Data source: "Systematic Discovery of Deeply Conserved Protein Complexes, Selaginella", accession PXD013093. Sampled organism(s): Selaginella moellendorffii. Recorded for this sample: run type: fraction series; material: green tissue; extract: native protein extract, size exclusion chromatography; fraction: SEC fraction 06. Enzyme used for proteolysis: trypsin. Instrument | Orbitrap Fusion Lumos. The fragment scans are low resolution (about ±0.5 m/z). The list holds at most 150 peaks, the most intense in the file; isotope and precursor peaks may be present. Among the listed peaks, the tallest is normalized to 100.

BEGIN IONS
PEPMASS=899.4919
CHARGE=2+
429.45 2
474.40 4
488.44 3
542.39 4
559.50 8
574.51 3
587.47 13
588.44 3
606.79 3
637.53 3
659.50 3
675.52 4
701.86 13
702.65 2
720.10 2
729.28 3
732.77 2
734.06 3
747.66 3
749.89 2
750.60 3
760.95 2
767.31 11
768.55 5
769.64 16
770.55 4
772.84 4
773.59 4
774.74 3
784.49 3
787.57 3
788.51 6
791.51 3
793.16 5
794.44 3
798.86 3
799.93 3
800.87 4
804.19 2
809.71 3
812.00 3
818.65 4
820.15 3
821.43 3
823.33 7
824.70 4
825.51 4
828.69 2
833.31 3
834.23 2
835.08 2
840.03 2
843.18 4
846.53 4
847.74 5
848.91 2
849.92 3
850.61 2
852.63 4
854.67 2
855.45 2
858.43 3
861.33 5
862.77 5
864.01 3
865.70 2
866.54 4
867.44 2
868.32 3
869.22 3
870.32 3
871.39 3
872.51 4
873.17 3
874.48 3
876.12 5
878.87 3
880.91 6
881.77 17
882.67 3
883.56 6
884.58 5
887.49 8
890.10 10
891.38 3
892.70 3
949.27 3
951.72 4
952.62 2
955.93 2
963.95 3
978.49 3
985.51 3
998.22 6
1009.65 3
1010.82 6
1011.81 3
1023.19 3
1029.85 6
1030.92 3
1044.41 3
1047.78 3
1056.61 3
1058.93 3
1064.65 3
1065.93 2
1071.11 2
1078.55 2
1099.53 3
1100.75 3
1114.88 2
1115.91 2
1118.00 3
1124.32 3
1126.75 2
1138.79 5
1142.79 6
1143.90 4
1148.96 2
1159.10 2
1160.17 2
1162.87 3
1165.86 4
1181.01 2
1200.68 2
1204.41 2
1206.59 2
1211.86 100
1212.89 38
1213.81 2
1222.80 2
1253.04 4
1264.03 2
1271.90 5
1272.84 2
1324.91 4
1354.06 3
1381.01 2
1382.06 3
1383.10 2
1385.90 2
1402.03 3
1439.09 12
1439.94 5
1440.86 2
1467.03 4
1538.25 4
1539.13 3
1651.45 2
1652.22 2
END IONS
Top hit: IFVGGLPYYLTEGQIK
Probability: 0.99
Other possibilities: none close
Mods: none
Formula: C87H132N18O23
Precursor error: -1.1 ppm
Share of listed intensity explained: 34%
Backbone bonds with an ion: 10 of 15
Observed mass: 1796.969 Da
Residues the ladder does not order: I1-F2, G13-K16
Interpreted peaks:
y5	574.51
y6	675.52
y8	951.72
y9	1114.88
y10	1211.86
y11	1324.91
y13	1439.09
y14^2	769.64
b5	474.40
b6	587.47
b8	847.74
b9	1010.82
b12	1354.06
precursor-18^2	890.10
b6 M+1	588.44
b8 M+1	848.91
y8 M+1	952.62
b9 M+1	1011.81
y10 M+1	1212.89
y13 M+1	1439.94